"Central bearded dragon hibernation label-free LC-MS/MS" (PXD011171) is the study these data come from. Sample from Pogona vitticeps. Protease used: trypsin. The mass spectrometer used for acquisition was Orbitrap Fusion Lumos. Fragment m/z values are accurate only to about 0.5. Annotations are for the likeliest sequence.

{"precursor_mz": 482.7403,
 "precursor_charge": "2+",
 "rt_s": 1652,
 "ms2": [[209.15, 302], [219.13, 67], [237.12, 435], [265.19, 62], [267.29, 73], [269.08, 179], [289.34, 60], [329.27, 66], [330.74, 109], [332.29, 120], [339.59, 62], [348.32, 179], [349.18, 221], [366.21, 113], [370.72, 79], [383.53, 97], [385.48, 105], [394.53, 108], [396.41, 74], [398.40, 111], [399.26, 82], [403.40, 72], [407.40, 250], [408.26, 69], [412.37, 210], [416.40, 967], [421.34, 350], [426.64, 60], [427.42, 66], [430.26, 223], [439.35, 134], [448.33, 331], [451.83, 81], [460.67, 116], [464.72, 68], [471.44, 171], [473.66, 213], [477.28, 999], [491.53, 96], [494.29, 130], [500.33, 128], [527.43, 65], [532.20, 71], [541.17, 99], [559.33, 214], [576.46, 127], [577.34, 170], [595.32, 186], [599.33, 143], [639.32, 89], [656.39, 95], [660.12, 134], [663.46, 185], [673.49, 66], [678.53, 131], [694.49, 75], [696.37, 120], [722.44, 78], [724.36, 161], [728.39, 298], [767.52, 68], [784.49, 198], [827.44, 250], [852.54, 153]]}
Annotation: [(477.28, "b4-NH3+"), (237.12, "b2+"), (209.15, "a2+"), (728.39, "y6+"), (827.44, "y7+"), (473.66, "p-H2O++"), (595.32, "b5+"), (269.08, "y2+"), (577.34, "b5-H2O+"), (599.33, "y5+"), (494.29, "b4+"), (696.37, "b6+"), (366.21, "b3+"), (219.13, "b2-H2O+")]
Best candidate: HVEKTTYS - 0.99
Formula: C42H65N11O15
Calculated monoisotopic mass: 963.4662 Da
Precursor mass error: -0.1 ppm
Intensity explained: 34%
Protein: Ankyrin-3 isoform X1 (ANK3, A0ABM5G0R0)
Location: 4430-4437
Protein's organism: Pogona vitticeps
Neutral mass: 963.466 Da